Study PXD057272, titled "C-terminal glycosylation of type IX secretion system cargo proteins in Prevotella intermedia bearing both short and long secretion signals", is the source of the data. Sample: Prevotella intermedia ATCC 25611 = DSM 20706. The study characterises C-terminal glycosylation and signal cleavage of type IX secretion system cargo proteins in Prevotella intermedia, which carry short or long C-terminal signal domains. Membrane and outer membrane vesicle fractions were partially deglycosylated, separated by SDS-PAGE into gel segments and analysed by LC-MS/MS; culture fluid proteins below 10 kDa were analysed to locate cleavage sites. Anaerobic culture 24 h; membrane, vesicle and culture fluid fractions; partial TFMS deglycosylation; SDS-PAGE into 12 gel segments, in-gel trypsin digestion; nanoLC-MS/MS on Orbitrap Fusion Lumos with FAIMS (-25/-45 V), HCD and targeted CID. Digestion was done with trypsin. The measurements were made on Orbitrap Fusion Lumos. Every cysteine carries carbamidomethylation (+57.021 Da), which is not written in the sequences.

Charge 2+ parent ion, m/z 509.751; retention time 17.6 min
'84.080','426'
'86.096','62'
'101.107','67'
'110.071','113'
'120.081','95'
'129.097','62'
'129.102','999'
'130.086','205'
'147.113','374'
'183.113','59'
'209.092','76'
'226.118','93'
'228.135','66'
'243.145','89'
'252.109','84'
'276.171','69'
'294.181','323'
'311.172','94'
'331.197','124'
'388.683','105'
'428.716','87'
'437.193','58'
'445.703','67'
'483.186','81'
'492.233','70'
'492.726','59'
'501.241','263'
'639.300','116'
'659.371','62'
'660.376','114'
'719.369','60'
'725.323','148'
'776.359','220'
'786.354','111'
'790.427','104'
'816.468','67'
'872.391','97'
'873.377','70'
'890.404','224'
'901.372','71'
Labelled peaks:
- y1, 147.113
- y2, 294.181
- y5, 639.300
- y6, 776.359
- y6^2, 388.683
- y7, 890.404
- y7^2, 445.703
- b2, 243.145
- b6, 725.323
- b7, 872.391
- y1-H2O, 129.102
- y1-NH3, 130.086
- y2-H2O, 276.171
- y7-NH3, 873.377
- y7-NH3^2, 437.193
- b2-NH3, 226.118
- a1, 101.107
- precursor-NH3^2, 501.241
- int(NH), 252.109
- int(HSEE), 483.186
- immonium K-NH3, 84.080
- immonium H, 110.071
- immonium F, 120.081
Peptide candidates:
1) KNHSEEFK | very strong, 99%
Mods: none; Chemical formula: C44H67N13O15; Calculated mass: 1017.4880 Da